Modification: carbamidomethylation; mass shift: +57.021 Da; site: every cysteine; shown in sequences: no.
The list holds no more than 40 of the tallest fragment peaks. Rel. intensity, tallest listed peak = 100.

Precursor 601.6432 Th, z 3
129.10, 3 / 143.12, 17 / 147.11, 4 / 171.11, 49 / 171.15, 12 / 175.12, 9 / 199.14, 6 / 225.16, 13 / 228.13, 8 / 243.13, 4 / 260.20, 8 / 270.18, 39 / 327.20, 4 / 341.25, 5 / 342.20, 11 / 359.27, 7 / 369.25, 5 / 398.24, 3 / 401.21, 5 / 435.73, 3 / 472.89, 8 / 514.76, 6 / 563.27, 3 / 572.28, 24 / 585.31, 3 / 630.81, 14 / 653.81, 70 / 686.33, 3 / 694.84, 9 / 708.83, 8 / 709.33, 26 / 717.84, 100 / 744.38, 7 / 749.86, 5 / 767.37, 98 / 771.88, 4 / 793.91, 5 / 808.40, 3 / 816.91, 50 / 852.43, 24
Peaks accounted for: y1 +R = 175.12, y3 +PE = 401.21, y7^2 = 435.73, y9^2 +GT = 514.76, y10^2 +S(fo) = 572.28, y11^2 +Y = 653.81, y12^2 +Q = 717.84, y13^2 +V = 767.37, y14^2 +V = 816.91, y15^2 +A = 852.43, b2 +VA = 171.11, b3 +V = 270.18, b4 +V = 369.25, y10-H2O^2 = 563.27, y12-H2O^2 = 708.83, y12-NH3^2 = 709.33, y14-NH3^2 = 808.40, a2 = 143.12, a4 = 341.25, VV-CO internal = 171.15, VV internal = 199.14, VQ internal = 228.13, VVQ internal = 327.20, AVVQ internal = 398.24
ID: VAVVQYS(fo)GTGQQRPER
Estimated probability: 85%
Not ruled out: none in contention
Mods: formylation on S7; Elemental formula: C76H123N25O26; Monoisotopic mass: 1801.9071 Da; Error: +0.4 ppm; Explained intensity: 84%; Source protein: Collagen alpha-1(VI) chain (COL6A1, P12109); Species: Homo sapiens; Neutral mass: 1801.908 Da; Order not fixed by the main ion series: G8-T9, G10-R13, P14-E15

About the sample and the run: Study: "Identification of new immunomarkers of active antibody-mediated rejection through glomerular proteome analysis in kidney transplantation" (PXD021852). The analysed material came from Homo sapiens. Proteins were cut into peptides with trypsin. Analysis was carried out on Orbitrap Fusion Lumos.